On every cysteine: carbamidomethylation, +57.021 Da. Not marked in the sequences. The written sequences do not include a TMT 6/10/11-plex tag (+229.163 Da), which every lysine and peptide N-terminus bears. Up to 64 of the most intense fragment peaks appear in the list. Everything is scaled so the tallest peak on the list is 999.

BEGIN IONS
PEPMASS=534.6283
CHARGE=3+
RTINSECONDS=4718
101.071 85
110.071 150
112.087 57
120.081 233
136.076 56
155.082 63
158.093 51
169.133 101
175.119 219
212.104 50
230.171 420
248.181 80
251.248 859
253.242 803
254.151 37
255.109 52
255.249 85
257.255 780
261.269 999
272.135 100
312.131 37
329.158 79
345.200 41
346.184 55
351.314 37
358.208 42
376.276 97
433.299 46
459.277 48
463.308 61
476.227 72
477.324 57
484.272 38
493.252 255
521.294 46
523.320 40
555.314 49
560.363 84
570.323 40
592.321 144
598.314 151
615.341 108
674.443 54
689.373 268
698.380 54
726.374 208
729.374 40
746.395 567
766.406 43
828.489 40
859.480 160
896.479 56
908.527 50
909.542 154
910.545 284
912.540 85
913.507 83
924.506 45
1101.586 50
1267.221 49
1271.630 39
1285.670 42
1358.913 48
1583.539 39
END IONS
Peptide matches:
* DRNQLGPVFGNR (99%)
Modified residues: only the fixed ones
Theoretical neutral mass: 1600.8637 Da
Precursor error: -0.4 ppm
Intensity explained: 39%
Bond coverage: 10 of 11
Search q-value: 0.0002
Organism: Mytilus galloprovincialis
Stretches of unproven order: G10-N11
Fragment ions: 746.395: y7, 230.171: cleaved tag, 689.373: y6, 493.252: y4, 120.081: imm. F, 175.119: y1, 726.374: b4-NH3, 859.480: y8, 598.314: b3-NH3, 592.321: y5, 615.341: b3, 272.135: y2-NH3, 101.071: imm. Q, 913.507: b6, 329.158: y3-NH3, 476.227: y4-NH3, 112.087: imm. R-NH3, 896.479: b6-NH3, 346.184: y3, 158.093: y1-NH3, 1101.586: y10, 555.314: b8²⁺, 345.200: b1, 729.374: y7-NH3, 484.272: b2-NH3, 254.151: internal-GPV

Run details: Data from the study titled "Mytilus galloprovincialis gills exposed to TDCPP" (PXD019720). The analysed material came from Mytilus galloprovincialis. Sample details: run type: fraction series; material: gills; mixed conditions: control, solvent control (acetone) and TDCPP 10 µg/L at 7 and 28 days; extract: high pH reversed-phase peptide fraction; fraction: fraction 6. Proteins were cut into peptides with trypsin. What were the spectra measured on? LTQ Orbitrap Elite.